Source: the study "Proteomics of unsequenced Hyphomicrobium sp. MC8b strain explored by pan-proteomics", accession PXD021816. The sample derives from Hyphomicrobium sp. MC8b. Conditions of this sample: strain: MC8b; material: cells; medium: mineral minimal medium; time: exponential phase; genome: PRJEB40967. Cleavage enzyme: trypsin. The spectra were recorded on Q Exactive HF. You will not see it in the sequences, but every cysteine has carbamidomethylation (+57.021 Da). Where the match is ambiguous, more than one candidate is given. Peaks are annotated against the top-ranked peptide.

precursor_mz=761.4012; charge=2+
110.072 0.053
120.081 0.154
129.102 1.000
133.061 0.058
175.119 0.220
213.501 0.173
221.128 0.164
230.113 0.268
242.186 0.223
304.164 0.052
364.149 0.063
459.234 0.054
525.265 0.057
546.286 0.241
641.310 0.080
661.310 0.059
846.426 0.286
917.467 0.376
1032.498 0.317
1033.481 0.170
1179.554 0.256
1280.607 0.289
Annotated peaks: y1 at 175.119, y2 at 304.164, y4 at 546.286, y8 at 917.467, y8²⁺ at 459.234, y9 at 1032.498, y10 at 1179.554, y11 at 1280.607, b2 at 242.186, internal TFD at 364.149, imm. F at 120.081
Peptide call: LKTFDDGKAEIER
Assignment confidence: confident
Mods: none | Molecular formula: C66H108N18O23 | Intensity explained: 49% | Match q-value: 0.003 | Precursor neutral mass: 1520.788 Da | Order taken from the database: L1-K2, D6-A9, E10-I11